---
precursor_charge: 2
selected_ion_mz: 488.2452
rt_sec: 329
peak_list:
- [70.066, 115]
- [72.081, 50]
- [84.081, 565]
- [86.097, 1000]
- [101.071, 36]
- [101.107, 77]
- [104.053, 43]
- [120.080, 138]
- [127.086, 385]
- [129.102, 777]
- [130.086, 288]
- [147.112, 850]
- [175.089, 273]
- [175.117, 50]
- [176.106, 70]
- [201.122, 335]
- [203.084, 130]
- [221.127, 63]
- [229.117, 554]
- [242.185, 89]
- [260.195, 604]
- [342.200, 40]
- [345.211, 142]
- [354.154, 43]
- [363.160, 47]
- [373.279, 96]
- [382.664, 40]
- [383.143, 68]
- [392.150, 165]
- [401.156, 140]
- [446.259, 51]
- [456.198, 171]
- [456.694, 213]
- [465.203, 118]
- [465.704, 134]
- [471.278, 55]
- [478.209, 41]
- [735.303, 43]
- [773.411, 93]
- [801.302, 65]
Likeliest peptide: AMAQQTPTK
Match confidence: very likely, 90%
Mods: none; Calculated mass: 974.4855 Da; Mass error: -9.9 ppm; Intensity explained: 42%; Bond coverage: 4 of 8; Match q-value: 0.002; Source protein: Putative ABC-type transport system, ATPase component (NITMOv2_4056, A0A0K2GHL6); Location: 513-521; Order not fixed by the main ion series: A1-M2, A3-Q5, P7-T8
Ions assigned:
ion	m/z
imm P	70.066
imm K-17	84.081
imm Q	101.071
imm K	101.107
imm M	104.053
y(1)-18	129.102
y(1)-17	130.086
y(1)	147.112
a(2)	175.089
b(2)	203.084
y(3)	345.211
y(4)	446.259
y(7)	773.411

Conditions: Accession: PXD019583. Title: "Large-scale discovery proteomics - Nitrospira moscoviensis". The sample comes from Nitrospira moscoviensis. Sample details: run type: fraction series; strain: M-1; genome: NZ_CP011801.1; material: cells; medium: NOB mineral salts medium with nitrite; setting: membrane bioreactor, steady state; extract: soluble protein fraction, high pH reversed-phase fractionated; fraction: high pH fraction 1. Digestion was done with trypsin. Acquisition was done on Q Exactive.